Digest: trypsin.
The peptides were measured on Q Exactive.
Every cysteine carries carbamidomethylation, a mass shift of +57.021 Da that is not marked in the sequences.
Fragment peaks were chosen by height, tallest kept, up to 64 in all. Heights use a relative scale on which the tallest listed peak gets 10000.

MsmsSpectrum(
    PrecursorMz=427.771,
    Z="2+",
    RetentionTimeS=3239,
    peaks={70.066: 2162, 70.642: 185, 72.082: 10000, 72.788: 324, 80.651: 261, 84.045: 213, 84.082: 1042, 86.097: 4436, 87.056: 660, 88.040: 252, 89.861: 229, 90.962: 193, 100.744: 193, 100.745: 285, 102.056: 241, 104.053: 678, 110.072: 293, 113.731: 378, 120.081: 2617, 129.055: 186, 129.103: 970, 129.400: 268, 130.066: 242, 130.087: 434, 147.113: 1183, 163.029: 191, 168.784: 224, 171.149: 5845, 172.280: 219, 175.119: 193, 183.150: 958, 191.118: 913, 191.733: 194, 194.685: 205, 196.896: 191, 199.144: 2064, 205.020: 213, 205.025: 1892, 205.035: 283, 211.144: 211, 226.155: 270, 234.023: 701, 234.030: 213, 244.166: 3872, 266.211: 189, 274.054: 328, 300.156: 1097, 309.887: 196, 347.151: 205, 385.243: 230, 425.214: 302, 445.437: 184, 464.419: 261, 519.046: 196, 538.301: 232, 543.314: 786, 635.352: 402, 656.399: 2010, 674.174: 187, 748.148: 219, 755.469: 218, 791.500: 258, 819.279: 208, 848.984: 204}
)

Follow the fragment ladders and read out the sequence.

With m/z 427.771 and charge 2+, the precursor has a neutral mass of 853.527 Da.

y series, C-terminal end first, starting from the mass of water plus a proton (19.018):
y1 147.113: +128.095 = K
y2 244.166: +97.053 = P
y ion 543.314: +299.148 = possibly L/I + W
y ion 656.399: +113.085 = L/I
y ion 755.469: +99.070 = V
The whole peptide (MH+) lies 99.07 above the last y ion, matching V

Putting the steps together: VVL<gap 299.148>PK. This is not a full sequence. I and L are not distinguished.

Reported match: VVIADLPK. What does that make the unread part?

ADL accounts for the 299.148 gap (calc. 299.148).
Total: 853.527 Da calculated, 853.527 Da from the precursor.

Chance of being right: 99%
Annotated peaks:
ion	m/z
y1	147.113
y2	244.166
y5	543.314
y6	656.399
y7	755.469
b2	199.144
y1-H2O	129.103
y1-NH3	130.087
y2-H2O	226.155
a2	171.149
internal-LP-CO	183.150
internal-LP	211.144
internal-IAD	300.156
immonium P	70.066
immonium V	72.082
immonium K-NH3	84.082
immonium L/I	86.097
immonium D	88.040